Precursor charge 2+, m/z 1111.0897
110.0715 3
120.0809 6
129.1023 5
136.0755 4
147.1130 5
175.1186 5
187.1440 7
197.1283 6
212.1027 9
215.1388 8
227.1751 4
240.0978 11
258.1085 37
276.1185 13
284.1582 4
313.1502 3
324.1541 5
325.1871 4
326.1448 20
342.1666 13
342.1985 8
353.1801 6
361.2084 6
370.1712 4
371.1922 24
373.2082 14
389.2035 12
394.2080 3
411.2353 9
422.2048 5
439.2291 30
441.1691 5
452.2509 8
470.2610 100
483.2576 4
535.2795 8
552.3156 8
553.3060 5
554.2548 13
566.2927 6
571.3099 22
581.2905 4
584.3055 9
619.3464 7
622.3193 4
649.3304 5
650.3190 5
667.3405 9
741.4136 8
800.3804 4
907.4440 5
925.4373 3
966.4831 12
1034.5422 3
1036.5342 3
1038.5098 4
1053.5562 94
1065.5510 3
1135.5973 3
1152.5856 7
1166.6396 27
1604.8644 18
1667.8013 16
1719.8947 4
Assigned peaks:
y1 +K	147.1130
y3 +PE	373.2082
y4 +P	470.2610
y5 +T	571.3099
y7 +GI	741.4136
y10 +PSQ	1053.5562
y11 +I	1166.6396
y15	1604.8644
y16 +D	1719.8947
b3 +SST	276.1185
b4 +I	389.2035
y1-H2O	129.1023
y4-H2O	452.2509
y10-NH3	1036.5342
b3-H2O	258.1085
b4-H2O	371.1922
b10-NH3	1038.5098
a4	361.2084
internal-TI-CO	187.1440
internal-TI-H2O	197.1283
internal-PN	212.1027
internal-TI	215.1388
internal-IL	227.1751
internal-PSQ	313.1502
internal-PPE	324.1541
internal-PNN	326.1448
internal-PSQG	370.1712
internal-PNNI	439.2291
internal-PSQGI	483.2576
internal-PNNII	552.3156
internal-PSQGIT	584.3055
Likeliest peptide: SSTILDPNNIIPSQGITPPEK 0.99
Theoretical neutral mass: 2220.1638 Da | Error: +0.5 ppm | Share of listed intensity explained: 72% | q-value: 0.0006 | Observed mass: 2220.165 Da

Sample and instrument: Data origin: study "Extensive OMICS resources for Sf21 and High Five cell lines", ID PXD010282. The study covers Spodoptera frugiperda and Trichoplusia ni. Conditions of this sample: strain: Sf21; material: cells; extract: tryptic peptides, high pH reversed-phase prefractionated; method: MaxQuant Andromeda peak list, HCD FTMS. Protease for the digest: trypsin. Where isotope peaks gave a fragment's charge, it was converted to its singly charged m/z.